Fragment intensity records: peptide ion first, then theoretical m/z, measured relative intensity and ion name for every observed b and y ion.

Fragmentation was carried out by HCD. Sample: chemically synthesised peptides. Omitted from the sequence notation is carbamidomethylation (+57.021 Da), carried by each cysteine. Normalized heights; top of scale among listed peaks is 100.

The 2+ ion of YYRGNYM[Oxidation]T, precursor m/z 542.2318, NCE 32
120.066 / 20 y1
267.101 / 18 y2
409.185 / 7 b6^2
483.235 / 10 b3
654.299 / 51 b5
757.330 / 10 y6
817.363 / 100 b6
920.393 / 13 y7
964.398 / 13 b7

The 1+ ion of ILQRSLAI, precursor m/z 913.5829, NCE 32
203.139 / 1 y2
227.175 / 6 b2
355.234 / 9 b3
511.335 / 25 b4
559.356 / 6 y5
598.367 / 8 b5
687.415 / 6 y6
711.451 / 8 b6
782.488 / 14 b7
800.499 / 100 y7

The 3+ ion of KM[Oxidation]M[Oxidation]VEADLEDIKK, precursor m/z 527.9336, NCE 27
147.113 / 25 y1
194.650 / 6 y3^2
212.090 / 3 b3^2
252.163 / 5 y4^2
261.624 / 5 b4^2
275.208 / 19 y2
276.138 / 5 b2
316.684 / 11 y5^2
326.146 / 44 b5^2
361.664 / 17 b6^2
373.226 / 95 y6^2
388.292 / 23 y3
419.178 / 30 b7^2
423.173 / 16 b3
430.740 / 34 y7^2
466.258 / 38 y8^2
475.720 / 6 b8^2
503.319 / 62 y4
530.780 / 6 y9^2
540.241 / 5 b9^2
597.755 / 5 b10^2
632.361 / 100 y5
651.284 / 47 b5
653.832 / 5 y11^2
718.344 / 3 b12^2
722.321 / 19 b6
727.349 / 22 y12^2
745.445 / 38 y6
837.348 / 72 b7
860.472 / 38 y7
931.509 / 30 y8
950.432 / 8 b8
1060.552 / 5 y9
1194.502 / 5 b10
1307.586 / 5 b11